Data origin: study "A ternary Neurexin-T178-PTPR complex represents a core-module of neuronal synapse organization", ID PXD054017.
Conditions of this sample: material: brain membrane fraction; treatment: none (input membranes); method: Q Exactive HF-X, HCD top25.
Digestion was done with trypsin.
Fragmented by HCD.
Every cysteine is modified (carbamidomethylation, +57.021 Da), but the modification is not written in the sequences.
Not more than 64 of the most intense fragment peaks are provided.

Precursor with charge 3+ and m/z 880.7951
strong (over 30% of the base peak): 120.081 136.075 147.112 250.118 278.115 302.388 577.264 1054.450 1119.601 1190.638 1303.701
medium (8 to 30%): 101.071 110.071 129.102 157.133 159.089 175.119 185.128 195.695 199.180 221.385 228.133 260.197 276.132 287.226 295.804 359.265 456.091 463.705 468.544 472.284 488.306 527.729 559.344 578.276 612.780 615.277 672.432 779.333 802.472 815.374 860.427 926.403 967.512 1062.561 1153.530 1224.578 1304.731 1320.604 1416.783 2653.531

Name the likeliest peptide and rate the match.
NYNSQTAFQVAIIAGNFELAEVIK
Confidence: 0.99

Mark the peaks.
y10 (1119.601), imm F (120.081), y11 (1190.638), a2 (250.118), imm Y (136.075), y12 (1303.701), y1 (147.112), b9 (1054.450), b2 (278.115), y9 (1062.561), internal-FQ (276.132), y5 (559.344), y6 (672.432), y4 (488.306), b11 (1224.578), b7 (779.333), internal-AI (185.128), b10 (1153.530), y1-H2O (129.102), b12-NH3 (1320.604), internal-AI-CO (157.133), y13 (1416.783), imm Q (101.071), y2 (260.197), internal-QV (228.133), b8 (926.403), y3 (359.265)

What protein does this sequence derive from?
SH3 and multiple ankyrin repeat domains protein 3 (Shank3, Q4ACU6, Mus musculus), residues 313 to 336 (shared; other genes: 2).